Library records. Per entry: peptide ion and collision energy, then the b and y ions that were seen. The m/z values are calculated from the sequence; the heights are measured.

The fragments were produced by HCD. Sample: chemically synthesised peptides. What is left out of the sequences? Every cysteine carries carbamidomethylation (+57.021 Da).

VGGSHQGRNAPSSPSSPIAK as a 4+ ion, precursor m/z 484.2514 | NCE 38
482.74 1000 b10++
428.29 922 y4+
218.15 824 y2+
602.35 714 y6+
699.40 697 y7+
350.21 677 y7++
147.11 581 y1+
566.27 530 b6+
574.78 408 b12++
447.22 360 b9++
157.10 331 b2+
515.32 330 y5+
531.27 270 b11++
618.30 257 b13++
438.21 193 b5+
214.65 153 y4++
612.31 148 y19+++
331.23 145 y3+
964.47 138 b10+
545.29 106 y16+++
322.16 93 b10+++
623.29 85 b7+
779.39 71 b8+
748.89 71 y15++
893.43 62 b9+

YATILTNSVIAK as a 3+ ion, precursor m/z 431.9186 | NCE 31
147.11 1000 y1+
218.15 667 y2+
331.23 590 y3+
235.11 298 b2+
517.33 267 y5+
430.30 191 y4+
336.16 169 b3+
631.38 142 y6+
732.43 73 y7+
663.37 60 b6+

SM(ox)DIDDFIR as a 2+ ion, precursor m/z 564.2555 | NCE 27
893.44 1000 y7+
665.33 515 y5+
235.07 315 b2+
350.10 292 b3+
778.41 230 y6+
550.30 133 y4+
435.27 109 y3+
520.74 91 y8++
175.12 81 y1+
463.19 43 b4+
288.20 38 y2+
578.21 16 b5+
693.24 9 b6+
840.31 8 b7+
1040.47 5 y8+
953.39 4 b8+

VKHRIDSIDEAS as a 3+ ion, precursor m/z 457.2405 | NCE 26
597.32 1000 b10++
632.84 545 b11++
532.80 521 b9++
106.05 412 y1+
475.28 64 b8++
177.09 59 y2+
228.17 50 b2+
949.56 24 b8+
418.74 22 b7++
1064.58 22 b9+
1193.63 22 b10+
749.44 22 b6+
375.22 17 b6++
836.47 10 b7+
521.33 10 b4+
634.41 9 b5+
571.78 5 y10++
365.23 5 b3+
317.71 2 b5++

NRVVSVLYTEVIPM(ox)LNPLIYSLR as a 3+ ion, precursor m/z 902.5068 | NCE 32
1332.73 1000 y11+
1161.63 538 b10+
861.52 469 y7+
666.87 459 y11++
1373.78 406 b12+
768.47 285 b7+
1260.69 279 b11+
655.39 269 b6+
538.30 246 y4+
931.54 239 b8+
384.74 204 b7++
975.56 202 y8+
516.80 174 b9++
1088.65 160 y9+
466.27 136 b8++
175.12 130 y1+

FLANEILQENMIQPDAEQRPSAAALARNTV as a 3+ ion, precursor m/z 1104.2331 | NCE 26
883.96 1000 y17++
1312.17 841 y24++
1255.62 730 y23++
947.99 692 y18++
1191.60 654 y22++
1127.07 514 y21++
1004.53 364 y19++
1368.71 360 y25++
777.92 267 y15++
575.28 205 b5+
1070.05 194 y20++
261.16 189 b2+
1303.64 163 b11+
688.37 160 b6+
1525.77 145 y28++
1058.55 127 b9+
1490.25 124 y27++
677.88 81 y13++
835.43 71 y16++
613.85 68 y12++
332.20 59 b3+
801.45 51 b7+
742.40 48 y14++
1248.61 46 b22++

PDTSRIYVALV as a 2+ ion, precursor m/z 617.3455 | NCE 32
1003.52 1000 b9+
417.21 443 b7++
932.48 337 b8+
466.75 328 b8++
833.42 321 b7+
502.26 274 b9++
231.17 255 y2+
118.09 175 y1+
1116.60 160 b10+
670.35 102 b6+
1021.60 99 y9+
213.09 78 b2+
1136.63 76 y10+
335.68 65 b6++
557.27 65 b5+
279.14 35 b5++
920.56 25 y8+

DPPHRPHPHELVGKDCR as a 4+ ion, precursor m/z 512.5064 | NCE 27
612.31 1000 y15+++
335.15 174 y2+
533.28 168 b14+++
635.29 133 y5+
404.20 130 y10+++
579.96 97 y14+++
450.18 87 y3+
571.63 75 b15+++
605.80 71 y10++
213.09 68 b2+
534.28 68 y13+++
318.15 62 y5++
600.79 55 b10++
490.58 47 b13+++
657.33 41 b11++
734.36 37 y6+
424.23 36 y7++
367.68 30 y6++
175.12 30 y1+
837.41 24 b7+
482.24 22 y12+++
438.55 22 b11+++

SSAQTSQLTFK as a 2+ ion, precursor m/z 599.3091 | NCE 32
824.45 1000 y7+
723.40 516 y6+
395.23 346 y3+
952.51 316 y8+
175.07 234 b2+
294.18 215 y2+
1023.55 203 y9+
147.11 185 y1+
508.31 160 y4+
636.37 76 y5+
374.17 42 b4+
246.11 42 b3+
475.21 23 b5+